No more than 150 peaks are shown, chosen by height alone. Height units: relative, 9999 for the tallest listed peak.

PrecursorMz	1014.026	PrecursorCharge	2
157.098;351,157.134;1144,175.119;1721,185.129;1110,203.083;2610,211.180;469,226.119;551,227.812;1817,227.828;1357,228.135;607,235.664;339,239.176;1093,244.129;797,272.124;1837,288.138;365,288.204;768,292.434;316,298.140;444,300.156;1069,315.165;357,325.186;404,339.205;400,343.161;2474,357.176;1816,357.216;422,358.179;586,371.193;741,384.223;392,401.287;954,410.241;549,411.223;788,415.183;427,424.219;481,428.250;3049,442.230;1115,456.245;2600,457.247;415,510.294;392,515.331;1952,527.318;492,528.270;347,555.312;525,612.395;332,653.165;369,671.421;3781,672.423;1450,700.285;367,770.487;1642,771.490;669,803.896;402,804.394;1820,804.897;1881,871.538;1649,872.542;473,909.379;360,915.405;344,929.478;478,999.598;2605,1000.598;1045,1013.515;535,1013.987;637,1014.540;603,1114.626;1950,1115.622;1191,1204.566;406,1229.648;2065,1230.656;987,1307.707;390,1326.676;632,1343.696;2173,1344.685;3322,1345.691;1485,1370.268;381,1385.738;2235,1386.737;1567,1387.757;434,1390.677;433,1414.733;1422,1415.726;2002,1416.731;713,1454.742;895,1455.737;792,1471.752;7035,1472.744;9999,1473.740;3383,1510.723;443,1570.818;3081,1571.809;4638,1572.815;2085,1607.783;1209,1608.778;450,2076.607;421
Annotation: int(GV) = 157.098 | a(2) = 157.134 | y(1) = 175.119 | b(2) = 185.129 | int(NI) = 228.135 | int(DGV) = 272.124 | y(2) = 288.204 | b(3) = 300.156 | b(4) = 357.176 | int(TVGV) = 357.216 | b(4) iso1 = 358.179 | int(DGVV) = 371.193 | int(GVNI) = 384.223 | y(3) = 401.287 | a(5) = 428.250 | b(5) = 456.245 | b(5) iso1 = 457.247 | y(4) = 515.331 | a(6) = 527.318 | b(6) = 555.312 | y(6) = 671.421 | y(6) iso1 = 672.423 | y(7) = 770.487 | y(7) iso1 = 771.490 | y(8) = 871.538 | y(8) iso1 = 872.542 | y(9) = 999.598 | y(9) iso1 = 1000.598 | y(10) = 1114.626 | y(10) iso1 = 1115.622 | y(11) = 1229.648 | y(11) iso1 = 1230.656 | y(12)-NH3 = 1326.676 | y(12) = 1343.696 | y(13) = 1414.733 | y(13) iso1 = 1415.726 | y(13) iso2 = 1416.731 | y(14) = 1471.752 | y(14) iso1 = 1472.744 | y(14) iso2 = 1473.740 | y(15) = 1570.818 | y(15) iso1 = 1571.809 | y(15) iso2 = 1572.815 | b(17)-H2O = 1607.783 | b(17)-H2O iso1 = 1608.778
Candidate: ALDGVVGANDDQTVGVNILR selected as M+1
Assignment confidence: 0.60
Competing matches: ALDGVVGAN(+0.98)DDQTVGVNILR 0.25; something else 0.15

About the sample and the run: Protease: trypsin. Data were collected on Orbitrap Exploris 240.